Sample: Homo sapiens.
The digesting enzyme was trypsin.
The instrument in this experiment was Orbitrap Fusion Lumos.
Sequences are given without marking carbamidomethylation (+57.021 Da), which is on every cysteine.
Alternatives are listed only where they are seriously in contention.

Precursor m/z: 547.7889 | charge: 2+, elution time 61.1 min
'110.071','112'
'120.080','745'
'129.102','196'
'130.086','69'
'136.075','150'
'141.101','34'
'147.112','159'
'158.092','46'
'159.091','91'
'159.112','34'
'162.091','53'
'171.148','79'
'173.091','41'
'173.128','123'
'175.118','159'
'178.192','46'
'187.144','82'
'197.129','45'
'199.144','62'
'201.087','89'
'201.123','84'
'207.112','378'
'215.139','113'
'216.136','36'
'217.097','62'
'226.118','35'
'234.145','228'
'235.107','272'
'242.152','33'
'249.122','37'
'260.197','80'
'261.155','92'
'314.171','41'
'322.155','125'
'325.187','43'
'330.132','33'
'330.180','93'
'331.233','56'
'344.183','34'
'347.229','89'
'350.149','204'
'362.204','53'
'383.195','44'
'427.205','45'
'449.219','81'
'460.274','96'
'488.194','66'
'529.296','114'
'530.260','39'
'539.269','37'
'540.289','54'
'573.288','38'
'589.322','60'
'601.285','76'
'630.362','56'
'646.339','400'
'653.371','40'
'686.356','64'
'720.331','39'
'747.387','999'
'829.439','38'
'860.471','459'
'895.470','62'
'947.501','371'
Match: FSITGEEALK [99%]
Modified residues: none
Calculated mass: 1093.5655 Da
Backbone bonds with an ion: 9 of 9
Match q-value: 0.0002
Precursor neutral mass: 1093.563 Da
Peptide ends: one end was not made by the enzyme
Stretches of unproven order: none
Peak annotations:
'110.071','112' (?)
'120.080','745' (Imm-F)
'129.102','196' (y1-H2O)
'130.086','69' (y1-NH3)
'136.075','150' (?)
'141.101','34' (?)
'147.112','159' (y1)
'158.092','46' (?)
'159.091','91' (?)
'159.112','34' (?)
'162.091','53' (?)
'171.148','79' (?)
'173.091','41' (EA-CO internal)
'173.128','123' (SI-CO internal)
'175.118','159' (?)
'178.192','46' (?)
'187.144','82' (IT-CO internal)
'197.129','45' (IT-H2O internal)
'199.144','62' (?)
'201.087','89' (EA internal)
'201.123','84' (SI internal)
'207.112','378' (a2)
'215.139','113' (IT internal)
'216.136','36' (?)
'217.097','62' (b2-H2O)
'226.118','35' (?)
'234.145','228' (?)
'235.107','272' (b2)
'242.152','33' (?)
'249.122','37' (?)
'260.197','80' (y2)
'261.155','92' (?)
'314.171','41' (EAL internal)
'322.155','125' (?)
'325.187','43' (?)
'330.132','33' (?)
'330.180','93' (b3-H2O)
'331.233','56' (y3)
'344.183','34' (?)
'347.229','89' (?)
'350.149','204' (?)
'362.204','53' (?)
'383.195','44' (?)
'427.205','45' (?)
'449.219','81' (?)
'460.274','96' (y4)
'488.194','66' (?)
'529.296','114' (?)
'530.260','39' (?)
'539.269','37' (?)
'540.289','54' (?)
'573.288','38' (?)
'589.322','60' (y5)
'601.285','76' (?)
'630.362','56' (?)
'646.339','400' (y6)
'653.371','40' (?)
'686.356','64' (?)
'720.331','39' (?)
'747.387','999' (y7)
'829.439','38' (?)
'860.471','459' (y8)
'895.470','62' (?)
'947.501','371' (y9)